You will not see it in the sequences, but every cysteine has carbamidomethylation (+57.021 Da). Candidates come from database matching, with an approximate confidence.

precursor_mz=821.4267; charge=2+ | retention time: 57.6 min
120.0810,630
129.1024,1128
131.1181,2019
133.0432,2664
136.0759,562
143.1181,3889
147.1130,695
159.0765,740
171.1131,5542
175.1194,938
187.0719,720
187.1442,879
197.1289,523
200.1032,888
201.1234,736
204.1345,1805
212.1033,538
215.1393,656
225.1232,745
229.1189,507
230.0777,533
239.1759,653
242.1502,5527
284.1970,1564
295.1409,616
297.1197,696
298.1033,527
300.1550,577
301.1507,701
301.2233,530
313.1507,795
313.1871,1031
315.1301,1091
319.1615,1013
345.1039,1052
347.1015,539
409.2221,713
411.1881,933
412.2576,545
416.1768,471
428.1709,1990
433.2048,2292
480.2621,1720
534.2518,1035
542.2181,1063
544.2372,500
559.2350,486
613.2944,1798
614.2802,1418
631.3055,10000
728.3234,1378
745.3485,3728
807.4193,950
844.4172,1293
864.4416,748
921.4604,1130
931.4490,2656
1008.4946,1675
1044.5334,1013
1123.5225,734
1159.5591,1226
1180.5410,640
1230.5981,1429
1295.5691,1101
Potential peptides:
1. AVLQADLSVNPTNDGK - confident, 99%
Modified residues: none
Formula: C69H116N20O26
Error: +1.1 ppm
Matched intensity: 69%
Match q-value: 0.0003
Stretches of unproven order: A1-V2
Ion assignments:
m/z 147.1130: y1
m/z 204.1345: y2
m/z 319.1615: y3
m/z 433.2048: y4
m/z 534.2518: y5
m/z 631.3055: y6
m/z 745.3485: y7
m/z 844.4172: y8
m/z 931.4490: y9
m/z 1044.5334: y10
m/z 1159.5591: y11
m/z 1230.5981: y12
m/z 171.1131: b2
m/z 284.1970: b3
m/z 412.2576: b4
m/z 129.1024: y1-H2O
m/z 301.1507: y3-H2O
m/z 416.1768: y4-NH3
m/z 613.2944: y6-H2O
m/z 614.2802: y6-NH3
m/z 728.3234: y7-NH3
m/z 143.1181: a2
m/z 159.0765: internal AD-CO
m/z 187.0719: internal AD
m/z 200.1032: internal QA
m/z 201.1234: internal LS
m/z 212.1033: internal NP
m/z 229.1189: internal DL
m/z 230.0777: internal ND
m/z 242.1502: internal LQ
m/z 295.1409: internal NPT-H2O
m/z 300.1550: internal ADL
m/z 313.1507: internal NPT
m/z 313.1871: internal LQA
m/z 315.1301: internal QAD

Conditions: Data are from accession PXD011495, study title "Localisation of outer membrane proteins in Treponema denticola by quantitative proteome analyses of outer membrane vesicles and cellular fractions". The sample under study is from Treponema denticola ATCC 35405. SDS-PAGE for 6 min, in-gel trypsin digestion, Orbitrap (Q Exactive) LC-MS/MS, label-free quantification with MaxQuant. Sample details: strain: ATCC 35405. The sample was digested using trypsin. The instrument in this experiment was Q Exactive; ions were fragmented by HCD.